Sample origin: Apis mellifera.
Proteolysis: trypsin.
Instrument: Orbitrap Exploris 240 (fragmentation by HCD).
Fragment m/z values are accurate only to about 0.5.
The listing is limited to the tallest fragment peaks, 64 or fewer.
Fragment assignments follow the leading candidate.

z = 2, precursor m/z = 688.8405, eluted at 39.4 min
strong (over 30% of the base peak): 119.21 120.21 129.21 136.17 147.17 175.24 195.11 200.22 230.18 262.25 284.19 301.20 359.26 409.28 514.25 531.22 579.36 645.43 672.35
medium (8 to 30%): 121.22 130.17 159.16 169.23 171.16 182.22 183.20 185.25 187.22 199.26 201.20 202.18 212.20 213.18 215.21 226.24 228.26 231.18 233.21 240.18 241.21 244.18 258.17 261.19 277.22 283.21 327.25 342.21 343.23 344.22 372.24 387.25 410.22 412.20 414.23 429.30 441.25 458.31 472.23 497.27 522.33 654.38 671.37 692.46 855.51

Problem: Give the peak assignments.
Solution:
F immonium 120.21
y(1)-H2O 129.21
Y immonium 136.17
y(1) 147.17
b(2)-H2O 212.20
b(2)-NH3 213.18
b(2) 230.18
y(2)-H2O 244.18
y(2) 262.25
b(3)-NH3 342.21
b(3) 359.26
y(3) 409.28
y(3) isotope 410.22
y(4) or b(4) 522.33
y(5) 579.36
y(6) 692.46
y(7) 855.51

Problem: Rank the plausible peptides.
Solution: TQEYYLGIFDK (confident, 99%)

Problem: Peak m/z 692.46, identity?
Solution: m/z 692.46: y(6), the last 6 residues (LGIFDK), charge 1+.

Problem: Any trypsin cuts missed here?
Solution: No missed sites.

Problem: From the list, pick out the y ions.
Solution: y1, y2, y3, y5, y6 and y7.

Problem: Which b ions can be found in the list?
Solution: b2 and b3.